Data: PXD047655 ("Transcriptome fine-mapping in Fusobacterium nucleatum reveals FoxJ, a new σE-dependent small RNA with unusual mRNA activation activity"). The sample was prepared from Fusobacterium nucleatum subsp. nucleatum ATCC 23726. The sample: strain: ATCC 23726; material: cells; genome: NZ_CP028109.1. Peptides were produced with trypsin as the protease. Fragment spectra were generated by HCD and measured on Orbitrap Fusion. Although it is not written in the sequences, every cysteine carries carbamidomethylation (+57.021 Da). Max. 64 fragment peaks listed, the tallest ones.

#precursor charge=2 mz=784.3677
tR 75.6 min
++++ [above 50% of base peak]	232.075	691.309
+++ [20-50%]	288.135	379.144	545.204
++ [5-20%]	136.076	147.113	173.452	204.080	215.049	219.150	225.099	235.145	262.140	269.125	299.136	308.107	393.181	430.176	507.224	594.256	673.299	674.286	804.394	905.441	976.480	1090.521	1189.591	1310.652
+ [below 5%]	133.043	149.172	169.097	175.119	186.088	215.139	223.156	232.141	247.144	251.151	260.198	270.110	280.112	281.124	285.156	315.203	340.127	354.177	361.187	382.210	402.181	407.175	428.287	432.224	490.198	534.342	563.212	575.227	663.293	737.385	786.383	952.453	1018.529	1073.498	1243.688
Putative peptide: ACFVNATLPSNMDK
Estimated probability: 99%
Alternatives: none
Modifications: only the fixed ones
Formula: C66H106N18O22S2
Theoretical neutral mass: 1566.7170 Da
Precursor mass error: +2.4 ppm
Matched intensity: 72%
Bonds covered: 12 of 13
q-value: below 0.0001
From protein: Peptidase T (pepT, D5RBK8)
Position in protein: 60-73
Protein's organism: Fusobacterium nucleatum
Measured neutral mass: 1566.721 Da
Residues whose order the peaks leave open: A1-C2
Peaks accounted for: 691.31 y6, 232.08 b2, 545.20 int. PSNMD, 379.14 b3, 1090.52 y10, 299.14 int. PSN, 804.39 y7, 905.44 y8, 219.15 int. FV-CO, 674.29 y6-NH3, 507.22 y4, 204.08 a2, 147.11 y1, 673.30 y6-H2O, 976.48 y9, 308.11 int. CF, 430.18 int. PSNM, 594.26 y5, 262.14 y2, 393.18 y3, 1189.59 y11, 407.18 int. CFV, 280.11 int. CF-CO, 186.09 int. NA, 247.14 int. FV, 361.19 int. FVN, 215.14 int. TL, 281.12 int. PSN-H2O, 490.20 y4-NH3, 1073.50 y10-NH3, 663.29 b6, 575.23 b5-NH3, 133.04 imm. C(cam), 285.16 int. VNA, 432.22 int. FVNA, 786.38 y7-H2O